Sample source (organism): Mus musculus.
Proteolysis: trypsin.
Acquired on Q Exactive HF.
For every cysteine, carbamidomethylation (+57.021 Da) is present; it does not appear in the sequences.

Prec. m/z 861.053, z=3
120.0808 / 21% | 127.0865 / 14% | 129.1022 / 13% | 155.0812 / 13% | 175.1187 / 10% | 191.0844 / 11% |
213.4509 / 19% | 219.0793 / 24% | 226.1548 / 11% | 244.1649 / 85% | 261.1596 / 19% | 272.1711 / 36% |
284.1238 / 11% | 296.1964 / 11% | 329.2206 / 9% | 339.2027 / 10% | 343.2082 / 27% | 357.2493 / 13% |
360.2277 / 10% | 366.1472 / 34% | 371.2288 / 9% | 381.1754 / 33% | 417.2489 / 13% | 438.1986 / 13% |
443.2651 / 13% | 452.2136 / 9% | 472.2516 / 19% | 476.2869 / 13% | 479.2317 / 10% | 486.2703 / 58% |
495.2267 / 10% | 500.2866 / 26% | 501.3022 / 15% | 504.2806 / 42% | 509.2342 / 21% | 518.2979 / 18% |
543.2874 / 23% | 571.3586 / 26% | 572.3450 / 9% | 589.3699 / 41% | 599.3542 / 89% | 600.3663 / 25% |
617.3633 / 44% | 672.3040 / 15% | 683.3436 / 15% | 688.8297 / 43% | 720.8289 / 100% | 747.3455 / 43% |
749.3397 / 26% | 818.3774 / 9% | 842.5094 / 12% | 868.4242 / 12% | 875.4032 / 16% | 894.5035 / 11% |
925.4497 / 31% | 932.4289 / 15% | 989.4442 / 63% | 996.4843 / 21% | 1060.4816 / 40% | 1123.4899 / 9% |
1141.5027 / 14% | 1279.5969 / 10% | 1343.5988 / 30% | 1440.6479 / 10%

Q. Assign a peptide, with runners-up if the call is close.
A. SMFLQM[+15.9949]GTTAGPPGEAGGGAGM[+15.9949]AEAPR (confidence 99%)

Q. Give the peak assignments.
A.
m/z 120.0808: imm F
m/z 127.0865: internal GP-CO
m/z 155.0812: internal GP
m/z 175.1187: y1
m/z 191.0844: a2
m/z 219.0793: b2
m/z 261.1596: internal FL
m/z 272.1711: y2
m/z 284.1238: internal PGE
m/z 343.2082: y3
m/z 366.1472: b3
m/z 381.1754: internal PPGE
m/z 452.2136: internal PPGEA
m/z 472.2516: y4
m/z 479.2317: b4
m/z 495.2267: y11++
m/z 509.2342: internal PPGEAG
m/z 543.2874: y5
m/z 672.3040: y15++
m/z 683.3436: y7-CH4SO
m/z 688.8297: y16-CH4SO++
m/z 720.8289: y16++
m/z 747.3455: y7
m/z 749.3397: y17++
m/z 818.3774: y8
m/z 868.4242: y10-CH4SO
m/z 875.4032: y9
m/z 925.4497: y11-CH4SO
m/z 932.4289: y10
m/z 989.4442: y11
m/z 996.4843: y12-CH4SO
m/z 1060.4816: y12
m/z 1123.4899: b11-H2O
m/z 1141.5027: b11
m/z 1279.5969: y15-CH4SO
m/z 1343.5988: y15
m/z 1440.6479: y16

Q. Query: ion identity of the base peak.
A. Ion y16++ is the peak at m/z 720.8289: the last 16 residues (PPGEAGGGAGMAEAPR), charge 2+.

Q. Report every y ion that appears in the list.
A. y1, y2, y3, y4, y5, y7, y8, y9, y10, y11, y12, y15, y16 and y17.